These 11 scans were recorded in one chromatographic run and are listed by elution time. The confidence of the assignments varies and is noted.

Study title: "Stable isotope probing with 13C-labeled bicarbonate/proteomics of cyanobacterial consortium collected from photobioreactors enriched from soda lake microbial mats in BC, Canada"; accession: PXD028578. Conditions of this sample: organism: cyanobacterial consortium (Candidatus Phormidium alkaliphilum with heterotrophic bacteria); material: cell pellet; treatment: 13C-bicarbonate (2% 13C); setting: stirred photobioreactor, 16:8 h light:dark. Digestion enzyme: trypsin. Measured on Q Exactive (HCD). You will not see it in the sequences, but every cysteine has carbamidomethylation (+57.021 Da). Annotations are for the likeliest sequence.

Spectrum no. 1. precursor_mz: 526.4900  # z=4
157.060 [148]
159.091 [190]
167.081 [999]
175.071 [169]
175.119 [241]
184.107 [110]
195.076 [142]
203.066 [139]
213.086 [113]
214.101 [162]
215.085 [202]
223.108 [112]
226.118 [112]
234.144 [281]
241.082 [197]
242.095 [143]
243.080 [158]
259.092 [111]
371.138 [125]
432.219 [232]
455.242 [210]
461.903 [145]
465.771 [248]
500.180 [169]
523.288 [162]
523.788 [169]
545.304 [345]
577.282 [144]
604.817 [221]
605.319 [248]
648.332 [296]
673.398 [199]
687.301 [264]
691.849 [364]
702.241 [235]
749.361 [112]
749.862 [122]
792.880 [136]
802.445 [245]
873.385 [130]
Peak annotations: 691.85 y11++, 545.30 y4+, 648.33 y10++, 605.32 y9++ M+1, 465.77 y7++, 802.45 y6+, 175.12 y1+, 702.24 b6-H2O+, 432.22 y3+, 604.82 y9++, 673.40 y5+, 241.08 internal EE-H2O, 175.07 internal SS, 500.18 b4-H2O+, 523.79 y8++ M+1, 523.29 y8++, 243.08 b2-NH3+, 157.06 internal SS-H2O, 242.10 b2-H2O+, 203.07 internal SD, 792.88 y13++, 371.14 b3-H2O+, 749.86 y12++ M+1, 749.36 y12++, 259.09 internal EE
Possible peptides: {"QMEESDSSYDKEKLQER as its M+1 isotope": 0.99}
Calculated mass: 2100.9270 Da; Residues whose order the peaks leave open: Q1-E4, Q15-E16

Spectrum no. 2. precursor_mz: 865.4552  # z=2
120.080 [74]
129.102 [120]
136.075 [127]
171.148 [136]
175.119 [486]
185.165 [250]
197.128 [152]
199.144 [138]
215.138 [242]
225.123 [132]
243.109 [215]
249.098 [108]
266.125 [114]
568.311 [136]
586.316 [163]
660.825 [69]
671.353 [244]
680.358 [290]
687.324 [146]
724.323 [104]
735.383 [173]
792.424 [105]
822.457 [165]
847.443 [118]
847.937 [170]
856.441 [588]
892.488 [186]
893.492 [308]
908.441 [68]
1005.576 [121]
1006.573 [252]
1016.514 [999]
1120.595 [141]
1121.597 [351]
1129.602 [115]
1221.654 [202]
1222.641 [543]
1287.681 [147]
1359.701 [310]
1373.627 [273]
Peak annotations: 856.44 parent-NH3++, 175.12 y1+, 1121.60 y9+ M+1, 893.49 y7+ M+1, 1006.57 y8+ M+1, 671.35 y11-NH3++, 215.14 a2+, 1221.65 y10+, 892.49 y7+, 735.38 y12-NH3++, 1120.60 y9+, 225.12 b2-H2O+, 136.08 immonium Y, 1005.58 y8+, 724.32 b6+, 908.44 b8+
Possible peptides: {"EIQHTDLAYQLLER as its M+1 isotope": 0.90}
Calculated mass: 1727.8842 Da; Residues whose order the peaks leave open: E1-H4, Y9-E13

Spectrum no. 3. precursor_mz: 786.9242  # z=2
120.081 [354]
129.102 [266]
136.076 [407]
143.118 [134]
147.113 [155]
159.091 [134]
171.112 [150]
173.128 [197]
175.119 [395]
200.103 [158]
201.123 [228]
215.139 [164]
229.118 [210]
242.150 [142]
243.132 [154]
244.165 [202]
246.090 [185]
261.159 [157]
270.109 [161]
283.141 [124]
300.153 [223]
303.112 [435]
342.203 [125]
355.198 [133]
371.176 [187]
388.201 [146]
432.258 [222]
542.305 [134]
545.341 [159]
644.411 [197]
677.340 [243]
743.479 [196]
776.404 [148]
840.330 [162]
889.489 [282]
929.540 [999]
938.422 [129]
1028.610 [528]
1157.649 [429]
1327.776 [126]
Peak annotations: none
Possible peptides: no peptide assigned

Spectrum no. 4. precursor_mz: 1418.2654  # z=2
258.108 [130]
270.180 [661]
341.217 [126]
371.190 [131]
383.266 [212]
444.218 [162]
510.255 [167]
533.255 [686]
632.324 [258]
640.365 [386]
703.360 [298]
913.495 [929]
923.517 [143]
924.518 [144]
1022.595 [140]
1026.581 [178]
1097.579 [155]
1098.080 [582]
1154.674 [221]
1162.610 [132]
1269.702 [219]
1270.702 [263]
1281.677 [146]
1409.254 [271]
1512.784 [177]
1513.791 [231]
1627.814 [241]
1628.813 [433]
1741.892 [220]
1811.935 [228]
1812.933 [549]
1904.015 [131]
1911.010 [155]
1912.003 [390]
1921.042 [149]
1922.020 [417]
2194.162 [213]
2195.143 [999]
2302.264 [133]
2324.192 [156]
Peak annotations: 2195.14 y21+, 913.50 y9+, 533.26 y5+, 270.18 b3+, 1098.08 y21++, 1812.93 y17+, 1628.81 y15+, 1922.02 b18+, 1912.00 y18+, 640.37 b6+, 703.36 y7+, 1409.25 parent-NH3++, 1270.70 y12+ M+1, 632.32 y6+, 1513.79 y14+, 1154.67 y11+, 1741.89 y16+, 1269.70 y12+, 383.27 b4+, 1026.58 y10+, 2324.19 y22+, 924.52 b9+ M+1, 923.52 b9+, 1022.60 b10+, 2302.26 b22+, 1162.61 y22++, 1904.02 b18-H2O+, 371.19 internal LQE, 258.11 internal QE, 341.22 internal VLQ
Possible peptides: {"GIVLQEPSVVAIDQ[Deamidated]DDKLPLAVGEEAK as its M+1 isotope": 0.85, "GIVLQEPSVVAIDQDDKLPLAVGEEAK as its M+2 isotope": 0.05}
The extra dalton could be deamidation or an isotope peak.
Calculated mass: 2833.4961 Da; Residues whose order the peaks leave open: G1-V3, P7-V9, Q14-D15, P19-L20, G23-K27

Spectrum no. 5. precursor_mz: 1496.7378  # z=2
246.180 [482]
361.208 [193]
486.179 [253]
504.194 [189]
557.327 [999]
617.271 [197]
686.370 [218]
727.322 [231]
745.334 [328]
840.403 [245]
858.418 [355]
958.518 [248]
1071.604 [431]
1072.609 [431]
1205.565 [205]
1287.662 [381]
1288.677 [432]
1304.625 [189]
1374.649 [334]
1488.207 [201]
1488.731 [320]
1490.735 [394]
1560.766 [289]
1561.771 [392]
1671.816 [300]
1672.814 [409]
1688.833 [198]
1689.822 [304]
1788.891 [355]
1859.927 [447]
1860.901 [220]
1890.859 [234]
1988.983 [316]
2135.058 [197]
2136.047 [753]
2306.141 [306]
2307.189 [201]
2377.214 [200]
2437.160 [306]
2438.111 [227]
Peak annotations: 557.33 y5+, 246.18 y2+, 1288.68 y12+ M+1, 1072.61 y10+ M+1, 1071.60 y10+, 1672.81 y16-NH3+ M+1, 1561.77 y15+ M+1, 1287.66 y12+, 858.42 b9+, 745.33 b8+, 1689.82 y16+ M+1, 1671.82 y16-NH3+, 1560.77 y15+, 486.18 b5-H2O+, 958.52 y9+, 840.40 b9-H2O+, 727.32 b8-H2O+, 686.37 y6+, 1205.57 b12+, 1488.21 parent-NH3++, 1688.83 y16+, 617.27 b6+, 2135.06 y20+, 361.21 y3+, 1304.63 b13+, 504.19 b5+
Possible peptides: {"SESGE[Methyl]IAGIFEAVQASDTDLGSKEPVDVK": 0.45, "SE[Methyl]SGEIAGIFEAVQASDTDLGSKEPVDVK": 0.45}
Positional isomers that this scan does not fully resolve.

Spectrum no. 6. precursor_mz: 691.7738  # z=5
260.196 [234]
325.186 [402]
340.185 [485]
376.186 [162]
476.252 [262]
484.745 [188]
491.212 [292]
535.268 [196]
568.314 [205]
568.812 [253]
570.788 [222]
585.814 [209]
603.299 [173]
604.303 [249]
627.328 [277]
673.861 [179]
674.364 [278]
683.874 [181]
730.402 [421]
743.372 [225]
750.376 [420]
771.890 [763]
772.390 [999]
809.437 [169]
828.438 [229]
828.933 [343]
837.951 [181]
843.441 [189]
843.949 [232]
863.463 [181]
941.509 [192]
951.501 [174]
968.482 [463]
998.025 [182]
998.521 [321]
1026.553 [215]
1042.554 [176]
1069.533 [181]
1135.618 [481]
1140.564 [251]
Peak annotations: none
Possible peptides: no peptide assigned

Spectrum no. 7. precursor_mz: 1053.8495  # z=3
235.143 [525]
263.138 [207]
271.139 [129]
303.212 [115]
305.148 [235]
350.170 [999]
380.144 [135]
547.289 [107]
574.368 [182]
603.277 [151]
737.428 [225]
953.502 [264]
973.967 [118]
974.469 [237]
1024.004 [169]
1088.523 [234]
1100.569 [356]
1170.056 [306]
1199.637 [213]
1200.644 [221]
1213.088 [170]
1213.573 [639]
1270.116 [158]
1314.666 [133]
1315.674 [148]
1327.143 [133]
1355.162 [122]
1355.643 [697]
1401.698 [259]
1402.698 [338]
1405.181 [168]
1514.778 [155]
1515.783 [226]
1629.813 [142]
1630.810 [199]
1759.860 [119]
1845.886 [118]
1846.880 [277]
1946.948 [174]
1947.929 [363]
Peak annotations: 350.17 b3+, 1100.57 y9+, 1402.70 y12+ M+1, 1846.88 y16+ M+1, 953.50 y8+, 1401.70 y12+, 974.47 y17++ M+1, 1515.78 y13+ M+1, 737.43 y6+, 1200.64 y10+ M+1, 1199.64 y10+, 1630.81 y14+ M+1, 574.37 y5+, 1946.95 y17+, 1514.78 y13+, 603.28 b6-NH3+, 1315.67 y11+ M+1, 1629.81 y14+, 380.14 internal SYE, 1314.67 y11+, 271.14 internal VGN, 973.97 y17++, 1845.89 y16+, 303.21 y2+
Possible peptides: {"SVYVGNLSYEVTSEDLSDVFSEYGTIKR as its M+2 isotope": 0.55, "SVYVGN[Deamidated]LSYEVTSEDLSDVFSEYGTIKR as its M+1 isotope": 0.40}
The extra dalton could be deamidation or an isotope peak.

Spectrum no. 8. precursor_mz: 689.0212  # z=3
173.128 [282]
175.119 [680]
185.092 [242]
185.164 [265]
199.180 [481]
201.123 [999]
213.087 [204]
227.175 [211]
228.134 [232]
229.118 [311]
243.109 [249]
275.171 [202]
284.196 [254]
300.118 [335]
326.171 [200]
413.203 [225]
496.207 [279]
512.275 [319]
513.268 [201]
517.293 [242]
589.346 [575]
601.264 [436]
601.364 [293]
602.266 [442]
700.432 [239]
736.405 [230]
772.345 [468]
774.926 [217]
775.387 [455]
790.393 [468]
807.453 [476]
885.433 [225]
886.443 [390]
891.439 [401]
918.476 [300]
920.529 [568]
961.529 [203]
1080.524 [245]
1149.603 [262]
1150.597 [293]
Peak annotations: 201.12 y2-NH3+, 772.35 b7+, 790.39 y8+, 891.44 y9+, 886.44 b8+ M+1, 300.12 b3+, 512.28 b5+, 517.29 y5+, 185.09 b2+, 413.20 b4+, 885.43 b8+, 275.17 y3+, 326.17 internal PDL
Possible peptides: {"SPDLVMEIVSTTTGDELGAK as its M+2 isotope": 0.90}
Calculated mass: 2062.0140 Da; Residues whose order the peaks leave open: S1-P2, M6-E7, V9-T11, T13-D15, E16-L17, G18-K20

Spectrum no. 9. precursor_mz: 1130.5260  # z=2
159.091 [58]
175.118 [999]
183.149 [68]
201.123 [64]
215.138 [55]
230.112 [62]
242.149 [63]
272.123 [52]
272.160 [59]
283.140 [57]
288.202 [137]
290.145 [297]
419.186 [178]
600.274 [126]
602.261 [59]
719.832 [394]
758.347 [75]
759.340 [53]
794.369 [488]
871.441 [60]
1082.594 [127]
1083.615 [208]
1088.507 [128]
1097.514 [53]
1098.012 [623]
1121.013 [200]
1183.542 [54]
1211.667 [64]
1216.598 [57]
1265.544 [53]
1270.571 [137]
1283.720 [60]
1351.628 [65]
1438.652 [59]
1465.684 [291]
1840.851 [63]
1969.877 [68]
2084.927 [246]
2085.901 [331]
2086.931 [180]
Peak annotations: 175.12 y1+, 794.37 y6+, 719.83 y11++, 290.15 y2+, 1465.68 b13+, 2084.93 b18+, 1121.01 parent-H2O++, 419.19 y3+, 1969.88 b17+, 1840.85 b16+, 272.16 b3+, 1438.65 y11+, 215.14 internal IT
Possible peptides: {"GITMGFVDLMREDFVEEDR as its M+1 isotope": 0.90}
Calculated mass: 2258.0348 Da; Residues whose order the peaks leave open: G1-T3, M4-D8, L9-D13, F14-E16

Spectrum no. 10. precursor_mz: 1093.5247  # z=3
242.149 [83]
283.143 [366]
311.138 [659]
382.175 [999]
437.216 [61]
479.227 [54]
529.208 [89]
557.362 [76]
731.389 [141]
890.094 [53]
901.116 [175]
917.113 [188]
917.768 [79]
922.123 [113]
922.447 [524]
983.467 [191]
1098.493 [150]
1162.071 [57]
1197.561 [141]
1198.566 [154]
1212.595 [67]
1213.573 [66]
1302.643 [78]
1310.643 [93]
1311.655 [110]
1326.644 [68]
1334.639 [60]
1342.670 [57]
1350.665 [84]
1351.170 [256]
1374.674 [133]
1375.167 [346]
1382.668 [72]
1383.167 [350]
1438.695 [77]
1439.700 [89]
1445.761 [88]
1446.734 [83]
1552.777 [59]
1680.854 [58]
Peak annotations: 382.18 b3+, 311.14 b2+, 283.14 a2+, 1375.17 y23++, 983.47 y7+, 1198.57 y9+ M+1, 1098.49 y8+, 731.39 y5+, 1197.56 y9+, 1311.66 y10+ M+1, 1310.64 y10+, 529.21 b4+, 1439.70 y11+, 242.15 internal QL, 1326.64 y22++, 1212.60 y20++, 1552.78 y12+, 1680.85 y13+, 1162.07 y19++
Possible peptides: {"YFAM[Oxidation]PPMTAEEALEQLQ[Deamidated]LVDHDFYVFR as its M+1 isotope": 0.40, "YFAM[Oxidation]PPMTAEEALEQLQLVDHDFYVFR as its M+2 isotope": 0.30, "YFAM[Oxidation]PPMTAEEALEQ[Deamidated]LQLVDHDFYVFR as its M+1 isotope": 0.10}
The extra dalton could be deamidation or an isotope peak.

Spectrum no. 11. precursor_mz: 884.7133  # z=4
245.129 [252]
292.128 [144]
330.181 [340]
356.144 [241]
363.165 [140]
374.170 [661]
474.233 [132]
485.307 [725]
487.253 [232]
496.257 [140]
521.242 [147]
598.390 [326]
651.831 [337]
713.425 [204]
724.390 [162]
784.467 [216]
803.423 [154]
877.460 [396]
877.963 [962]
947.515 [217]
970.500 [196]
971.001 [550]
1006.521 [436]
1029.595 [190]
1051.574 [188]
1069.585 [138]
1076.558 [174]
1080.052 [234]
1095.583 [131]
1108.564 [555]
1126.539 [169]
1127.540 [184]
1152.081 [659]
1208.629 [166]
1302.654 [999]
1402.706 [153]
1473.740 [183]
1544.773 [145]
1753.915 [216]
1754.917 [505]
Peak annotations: 1302.65 y11+, 485.31 y4+, 374.17 internal EFP, 651.83 y11++, 598.39 y5+, 356.14 internal PEE, 487.25 internal PFEI, 947.52 y8+, 1051.57 b10-H2O+, 1076.56 y9+, 724.39 b7-NH3+, 1544.77 y13+, 1069.59 b10+
Possible peptides: {"ILNTLGELQSLMVGEFPFEIPEEYADLPQLK as its M+2 isotope": 0.90}
Calculated mass: 3532.8051 Da; Residues whose order the peaks leave open: I1-S10, L11-F18, E19-I20, P21-E22, Y24-D26, P28-K31